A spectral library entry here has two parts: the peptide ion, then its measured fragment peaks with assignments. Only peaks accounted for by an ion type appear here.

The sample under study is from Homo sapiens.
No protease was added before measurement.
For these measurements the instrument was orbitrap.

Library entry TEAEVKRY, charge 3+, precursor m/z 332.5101
• 565.347, 1000 (y4)
• 466.279, 673 (y3)
• 694.390, 521 (y5)
• 765.428, 415 (y6)
• 173.092, 396 (int(EA-28))
• 338.694, 319 (y5-18(2+))
• 876.458, 275 (y7-18)
• 338.183, 260 (y2)
• 203.103, 228 (a2)
• 136.076, 215 (Imm-Y)
• 201.088, 203 (int(EA))
• 513.316, 128 (int(EVKR))
• 231.099, 85 (b2)
• 449.252, 79 (y3-17)
• 676.378, 72 (y5-18)
How sure: almost certain, 99%

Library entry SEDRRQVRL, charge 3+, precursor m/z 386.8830
• 827.534, 1000 (y6)
• 925.535, 527 (y7-17)
• 1054.578, 445 (y8-17)
• 942.561, 378 (y7)
• 810.508, 243 (y6-17)
• 189.088, 219 (a2)
• 1010.514, 117 (b8-17)
• 644.313, 80 (b5)
• 515.333, 61 (y4)
• 217.083, 60 (b2)
• 671.433, 57 (y5)
How sure: almost certain, 99%

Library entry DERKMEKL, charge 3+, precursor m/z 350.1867
• 789.359, 1000 (b6)
• 642.301, 738 (b5-18)
• 529.274, 622 (b4)
• 132.102, 582 (y1)
• 917.453, 538 (b7)
• 761.363, 423 (a6)
• 217.083, 423 (a2)
• 401.179, 311 (b3)
• 414.248, 307 (int(ERK))
• 660.316, 269 (b5)
• 260.198, 264 (y2)
• 545.285, 256 (int(ERKM))
• 371.230, 207 (y3-18)
How sure: almost certain, 99%

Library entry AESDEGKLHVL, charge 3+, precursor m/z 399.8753
• 173.093, 1000 (a2)
• 201.087, 281 (b2)
• 368.230, 244 (y3)
• 132.102, 226 (y1)
• 436.267, 158 (int(GKLH))
• 231.171, 134 (y2)
• 666.431, 130 (y6)
How sure: almost certain, 99%